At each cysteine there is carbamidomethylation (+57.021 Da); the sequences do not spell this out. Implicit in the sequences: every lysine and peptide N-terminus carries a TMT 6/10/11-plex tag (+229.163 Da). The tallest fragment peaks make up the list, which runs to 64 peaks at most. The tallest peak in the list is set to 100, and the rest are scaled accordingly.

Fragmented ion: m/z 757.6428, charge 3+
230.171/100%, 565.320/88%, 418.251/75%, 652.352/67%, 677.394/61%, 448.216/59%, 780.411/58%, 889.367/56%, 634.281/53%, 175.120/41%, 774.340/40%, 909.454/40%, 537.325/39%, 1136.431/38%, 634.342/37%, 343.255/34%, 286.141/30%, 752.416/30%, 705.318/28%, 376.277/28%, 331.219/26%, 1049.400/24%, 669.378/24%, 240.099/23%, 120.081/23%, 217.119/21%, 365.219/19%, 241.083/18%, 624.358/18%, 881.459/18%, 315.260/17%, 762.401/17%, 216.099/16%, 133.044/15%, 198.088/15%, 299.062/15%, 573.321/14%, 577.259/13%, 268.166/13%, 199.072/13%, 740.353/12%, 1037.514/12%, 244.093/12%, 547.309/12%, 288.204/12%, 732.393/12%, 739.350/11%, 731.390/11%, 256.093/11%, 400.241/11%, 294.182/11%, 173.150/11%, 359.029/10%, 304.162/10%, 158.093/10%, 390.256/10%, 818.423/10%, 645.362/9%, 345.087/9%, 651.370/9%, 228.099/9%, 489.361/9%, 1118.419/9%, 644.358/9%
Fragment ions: y1 at 175.120, y2 at 304.162, y4 at 448.216, y5 at 577.259, y6 at 634.281, y7 at 705.318, b1 at 331.219, b2 at 418.251, b3 at 565.320, b4 at 652.352, b5 at 780.411, b6 at 909.454, b7 at 1037.514, y1-NH3 at 158.093, y4-NH3(2+) at 216.099, y8-H3PO4 at 774.340, y9-H3PO4 at 889.367, y10-H3PO4 at 1049.400, y11-H3PO4 at 1136.431, b2-H2O at 400.241, b3-H2O at 547.309, b4-H2O at 634.342, b5-H2O at 762.401, a2 at 390.256, a3 at 537.325, a4 at 624.358, a5 at 752.416, a6 at 881.459, internal GEG at 244.093, F immonium at 120.081, C(cam) immonium at 133.044, whole tag at 230.171
Ranked matches:
- TSFSQEQSCDS[Phospho]AGEGSER | very strong, 99%
Modifications: phosphorylation on S11; Calculated monoisotopic mass: 2269.8997 Da; Explained intensity: 68%; Cleavages seen: 13 of 17; Source protein: Rho GTPase-activating protein 12 (Arhgap12, Q8C0D4); Species: Mus musculus; Order not fixed by the main ion series: S8-S11, G15-S16

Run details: In terms of species, the sample is from Mus musculus. Experimental condition: strain: C57BL/6J; material: pancreatic islets.